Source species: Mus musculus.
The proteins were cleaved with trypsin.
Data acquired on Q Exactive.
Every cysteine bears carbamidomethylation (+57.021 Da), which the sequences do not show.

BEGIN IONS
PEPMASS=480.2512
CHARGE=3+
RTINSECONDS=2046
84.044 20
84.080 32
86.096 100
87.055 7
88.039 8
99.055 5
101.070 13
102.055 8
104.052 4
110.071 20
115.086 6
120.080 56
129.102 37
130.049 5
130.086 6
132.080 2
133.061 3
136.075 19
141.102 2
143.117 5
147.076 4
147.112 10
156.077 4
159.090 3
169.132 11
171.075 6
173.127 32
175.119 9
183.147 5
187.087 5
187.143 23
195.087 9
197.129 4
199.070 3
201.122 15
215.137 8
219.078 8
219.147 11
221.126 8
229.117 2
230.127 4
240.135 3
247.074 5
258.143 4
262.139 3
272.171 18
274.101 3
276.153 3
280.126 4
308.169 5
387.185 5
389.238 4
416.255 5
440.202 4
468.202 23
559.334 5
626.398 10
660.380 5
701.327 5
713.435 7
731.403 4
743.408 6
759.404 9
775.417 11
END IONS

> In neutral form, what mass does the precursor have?
1437.732 Da, from (m/z − 1.00728) × 3.

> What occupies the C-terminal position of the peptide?
K, lysine.

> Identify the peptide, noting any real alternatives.
GHLCPVDTGLIEK
Reliability: 99%
Not ruled out: -

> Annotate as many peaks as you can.
| m/z | ion |
|---|---|
| 84.04 | E-H2O immonium |
| 84.08 | K-NH3 immonium |
| 86.10 | L/I immonium |
| 88.04 | D immonium |
| 102.06 | E immonium |
| 110.07 | H immonium |
| 129.10 | y1-H2O |
| 130.09 | y1-NH3 |
| 147.11 | y1 |
| 195.09 | b2 |
| 258.14 | y2-H2O |
| 274.10 | int. DTG |
| 276.15 | y2 |
| 308.17 | b3 |
| 387.19 | int. DTGL |
| 389.24 | y3 |
| 440.20 | a4 |
| 468.20 | b4 |
| 559.33 | y5 |
| 660.38 | y6 |
| 775.42 | y7 |